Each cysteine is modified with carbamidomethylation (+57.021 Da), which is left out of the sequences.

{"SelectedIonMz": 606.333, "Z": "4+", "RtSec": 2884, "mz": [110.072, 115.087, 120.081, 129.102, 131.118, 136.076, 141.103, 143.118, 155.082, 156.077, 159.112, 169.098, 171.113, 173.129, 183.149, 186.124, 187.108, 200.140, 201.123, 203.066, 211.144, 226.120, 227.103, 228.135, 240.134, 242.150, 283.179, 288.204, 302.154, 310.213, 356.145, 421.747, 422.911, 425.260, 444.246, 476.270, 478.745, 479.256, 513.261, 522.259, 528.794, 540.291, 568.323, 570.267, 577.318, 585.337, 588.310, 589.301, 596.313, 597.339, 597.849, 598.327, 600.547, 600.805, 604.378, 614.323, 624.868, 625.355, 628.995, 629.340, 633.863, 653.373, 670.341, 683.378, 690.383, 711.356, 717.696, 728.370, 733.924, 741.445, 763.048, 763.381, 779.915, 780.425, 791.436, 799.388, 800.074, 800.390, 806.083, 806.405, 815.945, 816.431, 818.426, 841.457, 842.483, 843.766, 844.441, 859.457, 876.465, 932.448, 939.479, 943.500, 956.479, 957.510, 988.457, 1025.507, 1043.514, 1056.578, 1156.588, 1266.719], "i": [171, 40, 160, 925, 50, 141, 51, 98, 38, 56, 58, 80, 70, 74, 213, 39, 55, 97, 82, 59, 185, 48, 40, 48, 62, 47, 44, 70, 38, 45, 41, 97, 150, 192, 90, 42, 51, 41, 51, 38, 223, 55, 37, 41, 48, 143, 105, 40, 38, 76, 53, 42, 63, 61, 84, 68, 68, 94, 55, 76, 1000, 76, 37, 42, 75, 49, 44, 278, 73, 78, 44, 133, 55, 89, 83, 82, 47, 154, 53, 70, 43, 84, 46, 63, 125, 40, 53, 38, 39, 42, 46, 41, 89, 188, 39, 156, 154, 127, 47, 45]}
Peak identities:
m/z 604.378: y5
m/z 741.445: y6
m/z 842.483: y7
m/z 421.747: y7(2+)
m/z 957.510: y8
m/z 479.256: y8(2+)
m/z 1056.578: y9
m/z 528.794: y9(2+)
m/z 585.337: y10(2+)
m/z 1266.719: y11
m/z 633.863: y11(2+)
m/z 422.911: y11(3+)
m/z 733.924: y13(2+)
m/z 791.436: y14(2+)
m/z 228.135: b2
m/z 614.323: b5
m/z 728.370: b6
m/z 841.457: b7
m/z 956.479: b8
m/z 478.745: b8(2+)
m/z 1043.514: b9
m/z 522.259: b9(2+)
m/z 1156.588: b10
m/z 186.124: y3-H2O(2+)
m/z 625.355: y11-NH3(2+)
m/z 596.313: b5-H2O
m/z 1025.507: b9-H2O
m/z 513.261: b9-H2O(2+)
m/z 200.140: a2
m/z 173.129: internal SL-CO
m/z 183.149: internal LP-CO
m/z 201.123: internal SL
m/z 203.066: internal DS
m/z 211.144: internal LP
m/z 310.213: internal PLV
m/z 110.072: imm H
Plausible peptides:
* NLRETNLDSLPLVDTHSKRTL	99%
PTMs: none | Chemical formula: C103H176N32O35 | Share of listed intensity explained: 48% | Cleavages seen: 13 of 20 | Source protein: Vimentin (VIM, P08670) | Order not shown by the fragments: N1-L2, R3-T5, S17-L21

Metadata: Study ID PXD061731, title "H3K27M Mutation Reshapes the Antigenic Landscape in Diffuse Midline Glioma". Sample species: Homo sapiens. Take into account that no protease digestion was applied to these peptides. Spectra from Orbitrap Exploris 480, fragmentation method HCD.